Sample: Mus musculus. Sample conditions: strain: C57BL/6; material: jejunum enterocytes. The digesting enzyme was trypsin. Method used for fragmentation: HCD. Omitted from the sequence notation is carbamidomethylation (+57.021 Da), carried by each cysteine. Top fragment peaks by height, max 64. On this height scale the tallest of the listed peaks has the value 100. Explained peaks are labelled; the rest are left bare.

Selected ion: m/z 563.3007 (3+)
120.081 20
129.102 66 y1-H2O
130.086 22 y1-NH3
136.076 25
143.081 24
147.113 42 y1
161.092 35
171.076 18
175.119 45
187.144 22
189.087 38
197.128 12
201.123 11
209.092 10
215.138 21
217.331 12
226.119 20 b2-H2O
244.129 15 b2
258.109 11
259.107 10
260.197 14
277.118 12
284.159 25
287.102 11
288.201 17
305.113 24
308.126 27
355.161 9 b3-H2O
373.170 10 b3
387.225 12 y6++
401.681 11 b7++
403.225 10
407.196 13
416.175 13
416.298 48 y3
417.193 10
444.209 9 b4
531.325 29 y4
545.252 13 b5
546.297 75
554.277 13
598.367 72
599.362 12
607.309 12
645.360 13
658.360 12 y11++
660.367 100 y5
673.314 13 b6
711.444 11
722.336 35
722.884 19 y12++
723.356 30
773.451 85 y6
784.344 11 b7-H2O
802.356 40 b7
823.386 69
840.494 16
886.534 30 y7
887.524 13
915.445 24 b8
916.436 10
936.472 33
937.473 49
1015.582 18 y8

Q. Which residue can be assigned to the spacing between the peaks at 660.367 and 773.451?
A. With a residue mass of 113.084, leucine or isoleucine (L/I) matches the gap of 113.084.

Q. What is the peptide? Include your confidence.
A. DKEATQELIEDLRK [very strong]